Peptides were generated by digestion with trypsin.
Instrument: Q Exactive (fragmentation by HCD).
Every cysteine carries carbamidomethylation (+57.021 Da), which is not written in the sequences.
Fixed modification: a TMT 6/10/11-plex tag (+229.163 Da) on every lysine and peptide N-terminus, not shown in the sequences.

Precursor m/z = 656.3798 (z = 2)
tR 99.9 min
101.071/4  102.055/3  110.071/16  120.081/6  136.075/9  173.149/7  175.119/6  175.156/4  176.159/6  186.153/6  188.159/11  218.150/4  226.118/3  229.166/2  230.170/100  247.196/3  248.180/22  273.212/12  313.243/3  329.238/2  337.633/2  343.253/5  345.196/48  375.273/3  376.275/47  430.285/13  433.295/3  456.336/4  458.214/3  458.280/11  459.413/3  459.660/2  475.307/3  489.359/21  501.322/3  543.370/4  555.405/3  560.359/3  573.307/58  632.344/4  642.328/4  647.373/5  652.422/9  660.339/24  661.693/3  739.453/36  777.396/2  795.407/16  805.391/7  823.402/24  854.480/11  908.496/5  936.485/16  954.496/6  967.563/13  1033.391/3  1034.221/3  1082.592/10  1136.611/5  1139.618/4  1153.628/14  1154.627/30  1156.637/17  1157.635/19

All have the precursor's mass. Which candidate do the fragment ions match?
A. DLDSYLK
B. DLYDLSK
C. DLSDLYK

A. b and y ions matched in the spectrum: 12 for A, 6 for B and 8 for C.

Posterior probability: 0.99
Explained peaks: 136.075: immonium Y | 230.170: cleaved tag | 345.196: b1 | 376.275: y1 | 430.285: a2 | 458.280: b2 | 489.359: y2 | 573.307: b3 | 632.344: a4 | 642.328: b4-H2O | 647.373: p-H2O²⁺ | 652.422: y3 | 660.339: b4 | 739.453: y4 | 795.407: a5 | 805.391: b5-H2O | 823.402: b5 | 854.480: y5 | 908.496: a6 | 936.485: b6 | 967.563: y6